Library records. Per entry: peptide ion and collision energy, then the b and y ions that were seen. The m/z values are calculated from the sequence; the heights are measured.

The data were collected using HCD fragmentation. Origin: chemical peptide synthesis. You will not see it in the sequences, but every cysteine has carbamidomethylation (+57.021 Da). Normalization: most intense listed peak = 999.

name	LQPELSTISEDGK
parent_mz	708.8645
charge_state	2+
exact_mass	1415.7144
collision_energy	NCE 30
#Product m/z	RelativeIntensity	annotation
147.113	20	y1
204.134	40	y2
242.150	410	b2
319.161	20	y3
448.204	20	y4
535.236	120	y5
588.293	659	y11²⁺
648.320	50	y6
749.368	70	y7
836.400	180	y8
949.484	230	y9
1078.526	60	y10
1175.579	999	y11

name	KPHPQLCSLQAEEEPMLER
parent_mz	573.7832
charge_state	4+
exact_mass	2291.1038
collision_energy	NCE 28
#Product m/z	RelativeIntensity	annotation
175.119	88	y1
209.126	15	y3²⁺
226.155	220	b2
304.162	59	y2
323.173	529	y5²⁺
363.214	59	b3
417.246	147	y3
431.224	59	b7²⁺
474.740	103	b8²⁺
531.282	176	b9²⁺
548.286	176	y4
549.931	749	b14³⁺
588.325	29	b5
595.311	367	b10²⁺
630.830	338	b11²⁺
645.339	999	y5
695.351	264	b12²⁺
759.872	206	b13²⁺
774.381	206	y6
824.393	162	b14²⁺
861.440	29	b7
903.424	162	y7
948.472	29	b8
965.456	29	y16²⁺
1032.467	29	y8
1061.556	59	b9
1103.504	29	y9

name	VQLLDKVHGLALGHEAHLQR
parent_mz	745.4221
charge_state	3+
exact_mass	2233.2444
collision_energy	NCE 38
#Product m/z	RelativeIntensity	annotation
175.119	320	y1
228.134	999	b2
303.178	110	y2
341.218	240	b3
416.262	150	y3
445.733	130	y7²⁺
474.244	70	y8²⁺
530.786	20	y9²⁺
553.320	200	y4
566.305	20	y10²⁺
624.358	420	y5
651.357	140	y12²⁺
719.887	300	y13²⁺
753.400	360	y6
769.421	50	y14²⁺
796.493	30	b7
833.468	60	y15²⁺
890.459	210	y7
890.982	60	y16²⁺
947.481	529	y8
1004.066	70	y18²⁺
1060.565	260	y9
1131.602	260	y10
1244.686	110	y11
1301.707	310	y12
1438.766	140	y13

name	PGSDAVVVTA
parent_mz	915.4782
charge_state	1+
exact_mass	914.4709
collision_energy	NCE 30
#Product m/z	RelativeIntensity	annotation
155.081	20	b2
191.103	20	y2
242.114	110	b3
357.140	450	b4
428.178	549	b5
527.246	999	b6
626.314	899	b7
725.383	320	b8
826.430	80	b9